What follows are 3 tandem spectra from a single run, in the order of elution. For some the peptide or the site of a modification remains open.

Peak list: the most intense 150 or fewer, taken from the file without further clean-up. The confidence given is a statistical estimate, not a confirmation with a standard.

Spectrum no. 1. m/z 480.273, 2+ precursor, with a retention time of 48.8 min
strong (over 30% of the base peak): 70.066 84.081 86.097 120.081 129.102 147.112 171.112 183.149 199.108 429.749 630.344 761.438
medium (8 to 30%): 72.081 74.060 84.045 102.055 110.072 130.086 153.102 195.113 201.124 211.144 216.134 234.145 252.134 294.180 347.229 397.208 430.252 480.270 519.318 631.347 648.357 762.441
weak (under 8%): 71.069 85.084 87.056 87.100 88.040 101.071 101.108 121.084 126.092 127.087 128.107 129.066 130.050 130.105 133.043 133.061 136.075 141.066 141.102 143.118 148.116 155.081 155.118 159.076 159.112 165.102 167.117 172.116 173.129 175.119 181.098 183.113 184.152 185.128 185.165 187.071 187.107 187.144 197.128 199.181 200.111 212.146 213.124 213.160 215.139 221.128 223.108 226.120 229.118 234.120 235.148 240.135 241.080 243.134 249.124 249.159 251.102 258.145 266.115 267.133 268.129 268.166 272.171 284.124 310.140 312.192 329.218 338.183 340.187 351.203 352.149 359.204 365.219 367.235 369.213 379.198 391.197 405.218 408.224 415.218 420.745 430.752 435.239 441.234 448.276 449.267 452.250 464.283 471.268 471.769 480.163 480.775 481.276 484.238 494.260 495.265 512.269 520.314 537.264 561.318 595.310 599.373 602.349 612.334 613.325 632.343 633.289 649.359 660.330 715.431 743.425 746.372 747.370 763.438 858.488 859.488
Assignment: TPLT[Formyl]ATLSK, high, 90%
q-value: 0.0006
Ion assignments: 70.07 = imm. P, 86.10 = imm. L/I, 171.11 = a2+, 429.75 = y8++, 129.10 = y1-H2O+, 183.15 = int PL-CO, 84.08 = imm. K-NH3, 761.44 = y7+, 630.34 = y6-H2O+, 199.11 = b2+, 147.11 = y1+, 234.15 = y2+, 74.06 = a1+, 648.36 = y6+, 211.14 = int PL, 430.25 = y8++ M+1, 130.09 = y1-NH3+, 762.44 = y7+ M+1, 631.35 = y6-H2O+ M+1, 294.18 = b3-H2O+, 480.27 = precursor++, 519.32 = y5+, 201.12 = int LS, 347.23 = y3+, 216.13 = y2-H2O+, 312.19 = b3+, 649.36 = y6+ M+1, 448.28 = y4+, 858.49 = y8+, 181.10 = b2-H2O+, 340.19 = int PLT[Formyl], 494.26 = b5-H2O+, 430.75 = y8++ M+2, 87.10 = imm. L/I M+1, 184.15 = int PL-CO M+1, 183.11 = int LS-H2O, 71.07 = imm. P M+1, 512.27 = b5+, 172.12 = a2+ M+1, 197.13 = int TL-H2O, 215.14 = int TL, 173.13 = int LS-CO, 415.22 = int LT[Formyl]AT, 235.15 = y2+ M+1, 480.78 = precursor++ M+1, 859.49 = y8+ M+1, 212.15 = int PL M+1, 243.13 = int LT[Formyl], 200.11 = b2+ M+1, 101.11 = imm. K, 763.44 = y7+ M+2, 420.75 = y8-H2O++, 743.43 = y7-H2O+, 130.11 = y1-H2O+ M+1, 613.33 = b6+, 595.31 = b6-H2O+, 471.27 = precursor-H2O++, 148.12 = y1+ M+1, 187.14 = int TL-CO, 495.27 = b5-H2O+ M+1, 85.08 = imm. K-NH3 M+1, 441.23 = b4+, 329.22 = y3-H2O+, 471.77 = precursor-H2O++ M+1

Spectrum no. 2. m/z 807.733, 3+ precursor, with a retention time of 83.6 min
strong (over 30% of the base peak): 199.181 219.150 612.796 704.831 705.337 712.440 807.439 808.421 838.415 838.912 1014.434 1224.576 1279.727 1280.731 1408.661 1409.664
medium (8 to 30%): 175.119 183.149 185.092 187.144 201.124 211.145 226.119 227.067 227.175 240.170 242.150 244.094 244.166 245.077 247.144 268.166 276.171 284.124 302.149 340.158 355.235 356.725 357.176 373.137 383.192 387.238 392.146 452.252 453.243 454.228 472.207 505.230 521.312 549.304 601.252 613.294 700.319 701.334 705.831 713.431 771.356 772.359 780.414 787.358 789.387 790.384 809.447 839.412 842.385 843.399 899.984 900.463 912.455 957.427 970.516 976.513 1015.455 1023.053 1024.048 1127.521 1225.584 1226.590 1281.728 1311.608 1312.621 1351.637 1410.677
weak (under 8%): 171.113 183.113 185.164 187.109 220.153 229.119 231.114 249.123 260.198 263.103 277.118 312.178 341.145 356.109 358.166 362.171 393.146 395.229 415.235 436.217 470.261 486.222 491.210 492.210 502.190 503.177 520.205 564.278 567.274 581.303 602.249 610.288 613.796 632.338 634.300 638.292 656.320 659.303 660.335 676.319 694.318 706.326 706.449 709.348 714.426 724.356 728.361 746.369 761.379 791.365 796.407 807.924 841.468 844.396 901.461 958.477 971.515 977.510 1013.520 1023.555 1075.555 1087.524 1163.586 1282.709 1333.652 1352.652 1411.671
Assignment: LLQDEFPGIPSPLD[Carbamidomethyl]AAVEC[Carbamidomethyl]HR, moderate, 75% / another sequence or form, very low, 25%
Ion assignments: 1408.66 = y12+, 1409.66 = y12+ M+1, 704.83 = y12++, 612.80 = y10++, 1224.58 = y10+, 705.34 = y12++ M+1, 1014.43 = y8+, 199.18 = a2+, 838.42 = y15++, 838.91 = y15++ M+1, 771.36 = y6+, 268.17 = int PGI, 392.15 = int DEF, 175.12 = y1+, 245.08 = int DE, 1410.68 = y12+ M+2, 842.39 = y7+, 601.25 = y4+, 700.32 = y5+, 1225.58 = y10+ M+1, 227.18 = b2+, 613.29 = y10++ M+1, 373.14 = int QDE, 183.15 = int IP-CO, 244.09 = int QD, 839.41 = y15++ M+2, 383.19 = int PLD[Carbamidomethyl], 472.21 = y3+, 211.15 = int IP, 1311.61 = y11+, 185.09 = int PS, 772.36 = y6+ M+1, 242.15 = int LQ, 302.15 = int FPG, 1127.52 = y9+, 1226.59 = y10+ M+2, 454.23 = int PLD[Carbamidomethyl]A, 355.24 = b3+, 227.07 = int DE-H2O, 357.18 = int LQD, 1312.62 = y11+ M+1, 549.30 = int PGIPSP, 201.12 = int VE-CO, 452.25 = b4-H2O+, 1013.52 = b9+, 520.21 = int QDEF, 761.38 = y13++, 312.18 = y2+, 171.11 = int GI, 486.22 = int LQDE, 613.80 = y10++ M+2, 728.36 = b6-H2O+, 746.37 = b6+, 1411.67 = y12+ M+3, 470.26 = b4+, 567.27 = int PSPLD[Carbamidomethyl], 229.12 = int VE, 415.24 = int FPGI, 395.23 = int IPSP, 277.12 = int EF, 393.15 = int DEF M+1, 249.12 = int EF-CO

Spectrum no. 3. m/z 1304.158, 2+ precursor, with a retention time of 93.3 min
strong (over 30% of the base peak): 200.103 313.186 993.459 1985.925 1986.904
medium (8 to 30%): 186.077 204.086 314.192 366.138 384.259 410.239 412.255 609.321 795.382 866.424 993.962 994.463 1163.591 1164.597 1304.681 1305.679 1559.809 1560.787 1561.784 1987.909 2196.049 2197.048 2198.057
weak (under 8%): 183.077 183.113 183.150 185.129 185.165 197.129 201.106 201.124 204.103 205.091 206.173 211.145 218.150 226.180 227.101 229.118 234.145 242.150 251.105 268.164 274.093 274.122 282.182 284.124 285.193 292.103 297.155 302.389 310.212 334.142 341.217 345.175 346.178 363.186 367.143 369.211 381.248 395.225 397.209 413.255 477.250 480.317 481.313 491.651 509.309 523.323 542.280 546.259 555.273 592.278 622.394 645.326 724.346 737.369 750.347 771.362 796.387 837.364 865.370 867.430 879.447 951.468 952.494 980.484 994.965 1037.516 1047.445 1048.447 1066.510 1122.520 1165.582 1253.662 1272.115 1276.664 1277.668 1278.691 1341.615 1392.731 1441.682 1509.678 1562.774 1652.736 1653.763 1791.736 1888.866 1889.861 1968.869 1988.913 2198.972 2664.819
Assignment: AQLVPLPPSTYVEFTVS[Formyl]GTDC[Carbamidomethyl]VAK, moderate, 75% / AQLVPLPPSTYVEFT[Formyl]VSGTDC[Carbamidomethyl]VAK, very low, 10% / another sequence or form, very low, 15%
These differ only in where the modification sits.
Ion assignments under the best match: 313.19 = b3+, 200.10 = b2+, 993.46 = y18++, 1985.93 = y18+, 993.96 = y18++ M+1, 2197.05 = y20+ M+1, 2196.05 = y20+, 412.26 = b4+, 994.46 = y18++ M+2, 2198.06 = y20+ M+2, 314.19 = b3+ M+1, 384.26 = a4+, 1888.87 = y17+, 211.15 = int PL, 622.39 = b6+, 183.15 = int PL-CO, 183.08 = b2-NH3+, 994.97 = y18++ M+3, 1341.62 = y12+, 1889.86 = y17+ M+1, 341.22 = int QLV, 1968.87 = y18-NH3+, 477.25 = y4+, 413.26 = b4+ M+1, 865.37 = y8+, 395.23 = b4-NH3+, 201.11 = b2+ M+1, 218.15 = y2+, 201.12 = y2-NH3+, 750.35 = y7+, 310.21 = int LVP, 481.31 = a5+, 229.12 = int VE, 645.33 = int PPSTYV, 509.31 = b5+, 285.19 = a3+, 546.26 = int PPSTY, 242.15 = int QL, 592.28 = y5+, 197.13 = int VP

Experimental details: The material is from Homo sapiens. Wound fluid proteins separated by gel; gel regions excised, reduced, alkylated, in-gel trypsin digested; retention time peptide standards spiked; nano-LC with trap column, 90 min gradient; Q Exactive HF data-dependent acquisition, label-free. Sample details: material: wound fluid; clinical group: fingertip amputation wound; treatment: silicone finger cap. Digestion of the proteins employed trypsin. MS used: Q Exactive HF.